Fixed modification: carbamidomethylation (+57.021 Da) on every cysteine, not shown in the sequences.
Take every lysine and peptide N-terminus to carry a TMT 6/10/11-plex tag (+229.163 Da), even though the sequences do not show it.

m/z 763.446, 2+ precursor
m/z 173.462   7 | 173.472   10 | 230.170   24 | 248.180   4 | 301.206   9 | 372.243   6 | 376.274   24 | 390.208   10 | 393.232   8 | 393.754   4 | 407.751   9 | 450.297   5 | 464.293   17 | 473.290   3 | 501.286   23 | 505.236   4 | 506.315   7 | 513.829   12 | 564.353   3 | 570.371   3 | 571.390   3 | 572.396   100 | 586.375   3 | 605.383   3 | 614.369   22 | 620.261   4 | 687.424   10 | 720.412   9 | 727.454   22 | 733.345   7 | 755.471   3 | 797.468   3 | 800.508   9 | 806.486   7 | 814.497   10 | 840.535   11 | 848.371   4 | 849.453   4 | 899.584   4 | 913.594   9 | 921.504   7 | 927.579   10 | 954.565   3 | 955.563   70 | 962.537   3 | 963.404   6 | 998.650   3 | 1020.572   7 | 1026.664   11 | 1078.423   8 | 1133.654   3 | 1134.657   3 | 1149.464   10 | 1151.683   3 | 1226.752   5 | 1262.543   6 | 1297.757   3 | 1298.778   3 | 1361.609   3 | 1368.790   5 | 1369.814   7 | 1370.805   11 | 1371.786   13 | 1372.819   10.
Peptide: YIVDELTSK - high
Modifications: only the fixed ones; Chemical formula: C64[13C]8H118N12[15N]2O21; Calculated monoisotopic mass: 1524.8805 Da; Share of listed intensity explained: 17%; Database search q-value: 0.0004; From protein: C-8 sterol isomerase (CTHT_0062240, G0SE32); Protein positions: 83-91; Taxon: Chaetomium thermophilum; Observed mass: 1524.877 Da
Explained peaks: 376.274 [y(1)], 564.353 [y(3)], 806.486 [y(5)], 921.504 [y(6)], 1020.572 [y(7)], 1133.654 [y(8)], 393.232 [b(1)], 506.315 [b(2)], 605.383 [b(3)], 720.412 [b(4)], 849.453 [b(5)], 962.537 [b(6)], 230.170 [cleaved tag], 1134.657 [y(8) M+1]

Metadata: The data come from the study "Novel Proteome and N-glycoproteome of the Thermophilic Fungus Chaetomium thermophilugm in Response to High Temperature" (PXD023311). Sampled organism(s): Thermochaetoides thermophila. Sample details: strain: CGMCC 3.17990; material: mycelium; medium: CCM medium; time: 3 days growth; temperature: 30, 50 and 55 °C mixed in one TMT set; fraction: 2. Enzyme: trypsin. Acquisition: HCD on Q Exactive Plus.